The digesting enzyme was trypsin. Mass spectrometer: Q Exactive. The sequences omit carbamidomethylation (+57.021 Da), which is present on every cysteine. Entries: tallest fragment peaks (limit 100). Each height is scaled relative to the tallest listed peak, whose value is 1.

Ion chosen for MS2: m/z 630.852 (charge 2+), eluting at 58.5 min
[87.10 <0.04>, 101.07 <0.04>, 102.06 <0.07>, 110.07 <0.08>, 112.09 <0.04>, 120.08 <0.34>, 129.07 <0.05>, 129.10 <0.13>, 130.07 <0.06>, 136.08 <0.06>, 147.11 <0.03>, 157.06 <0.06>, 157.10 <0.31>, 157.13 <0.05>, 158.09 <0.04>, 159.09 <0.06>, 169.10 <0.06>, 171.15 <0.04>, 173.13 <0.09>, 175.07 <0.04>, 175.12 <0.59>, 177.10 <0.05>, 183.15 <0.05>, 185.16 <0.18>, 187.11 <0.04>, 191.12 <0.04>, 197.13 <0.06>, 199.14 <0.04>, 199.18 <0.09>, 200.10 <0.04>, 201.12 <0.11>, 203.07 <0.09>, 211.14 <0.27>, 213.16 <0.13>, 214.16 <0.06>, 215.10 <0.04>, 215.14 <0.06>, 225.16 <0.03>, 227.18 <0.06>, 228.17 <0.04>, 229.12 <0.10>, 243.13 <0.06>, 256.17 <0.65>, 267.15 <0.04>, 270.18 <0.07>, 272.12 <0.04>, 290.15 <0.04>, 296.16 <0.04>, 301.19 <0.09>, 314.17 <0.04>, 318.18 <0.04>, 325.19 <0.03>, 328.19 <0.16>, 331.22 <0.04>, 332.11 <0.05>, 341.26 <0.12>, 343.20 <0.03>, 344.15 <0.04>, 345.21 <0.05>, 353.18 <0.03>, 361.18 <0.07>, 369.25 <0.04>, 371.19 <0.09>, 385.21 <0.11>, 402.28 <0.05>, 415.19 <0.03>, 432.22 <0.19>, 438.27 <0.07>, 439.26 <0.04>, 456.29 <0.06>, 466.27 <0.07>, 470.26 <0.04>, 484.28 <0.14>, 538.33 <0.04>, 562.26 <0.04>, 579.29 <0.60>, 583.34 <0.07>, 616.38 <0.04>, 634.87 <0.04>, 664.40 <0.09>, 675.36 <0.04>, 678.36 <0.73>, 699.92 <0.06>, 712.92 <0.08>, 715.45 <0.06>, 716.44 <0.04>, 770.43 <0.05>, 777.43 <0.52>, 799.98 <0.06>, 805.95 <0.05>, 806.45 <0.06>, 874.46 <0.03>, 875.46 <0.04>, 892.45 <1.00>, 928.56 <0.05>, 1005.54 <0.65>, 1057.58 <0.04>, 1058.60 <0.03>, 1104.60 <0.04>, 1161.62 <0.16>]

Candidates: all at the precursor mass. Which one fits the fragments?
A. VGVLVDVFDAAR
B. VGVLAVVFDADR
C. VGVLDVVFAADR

C.

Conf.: 99%
Assignments:
immonium R-NH3 112.09
immonium F 120.08
a2 129.10
b2 157.10
y1-NH3 158.09
internal VV-CO 171.15
y1 175.12
internal VL-CO 185.16
internal DV-CO 187.11
internal VV 199.14
internal LD-CO 201.12
internal VL 213.16
internal DV 215.10
a3 228.17
internal LD 229.12
b3 256.17
internal GVL 270.18
y2 290.15
internal DVV 314.17
internal VFA 318.18
internal VLD 328.19
a4 341.26
y3-NH3 344.15
y3 361.18
b4 369.25
internal GVLD 385.21
y4-NH3 415.19
y4 432.22
b5-H2O 466.27
b5 484.28
y5-NH3 562.26
y5 579.29
b7-H2O 664.40
y6 678.36
y7 777.43
y8 892.45
y9 1005.54
y10 1104.60
y11 1161.62